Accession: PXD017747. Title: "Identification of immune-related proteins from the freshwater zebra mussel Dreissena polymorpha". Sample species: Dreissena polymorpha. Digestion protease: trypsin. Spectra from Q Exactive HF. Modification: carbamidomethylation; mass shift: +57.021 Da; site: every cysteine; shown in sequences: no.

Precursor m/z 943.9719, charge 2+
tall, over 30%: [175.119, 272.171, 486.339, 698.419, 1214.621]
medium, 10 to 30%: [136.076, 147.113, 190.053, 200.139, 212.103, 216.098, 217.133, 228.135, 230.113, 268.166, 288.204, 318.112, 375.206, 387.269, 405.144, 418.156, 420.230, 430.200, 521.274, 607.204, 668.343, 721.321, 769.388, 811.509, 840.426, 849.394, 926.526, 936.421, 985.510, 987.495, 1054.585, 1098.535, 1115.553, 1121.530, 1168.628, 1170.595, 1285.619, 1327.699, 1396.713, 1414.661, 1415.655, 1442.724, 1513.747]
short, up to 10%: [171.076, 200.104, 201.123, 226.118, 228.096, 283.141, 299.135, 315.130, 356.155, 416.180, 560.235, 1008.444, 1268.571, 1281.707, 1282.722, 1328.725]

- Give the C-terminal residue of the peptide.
  Lysine (K).

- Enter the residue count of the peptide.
  Its length is 17 residues.

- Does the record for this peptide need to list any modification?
  No modifications to list.

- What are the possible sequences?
  GSTQADIVQFATFTCIK - 99%

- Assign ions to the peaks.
  147.11 is y1 +K, 420.23 is y3 +CI, 521.27 is y4 +T, 668.34 is y5 +F, 769.39 is y6 +T, 840.43 is y7 +A, 987.50 is y8 +F, 1115.55 is y9 +Q, 1214.62 is y10 +V, 1327.70 is y11 +I, 1442.72 is y12 +D, 560.24 is b6, 1098.54 is y9-NH3, 228.10 is b3-H2O, 356.16 is b4-H2O, 315.13 is int. QAD, 416.18 is int. TQAD

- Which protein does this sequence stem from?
  Sphingomyelin phosphodiesterase (DPMN_009325, A0A9D4RXY7), residues 118 to 134.

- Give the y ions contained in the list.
  y1, y3, y4, y5, y6, y7, y8, y9, y10, y11 and y12.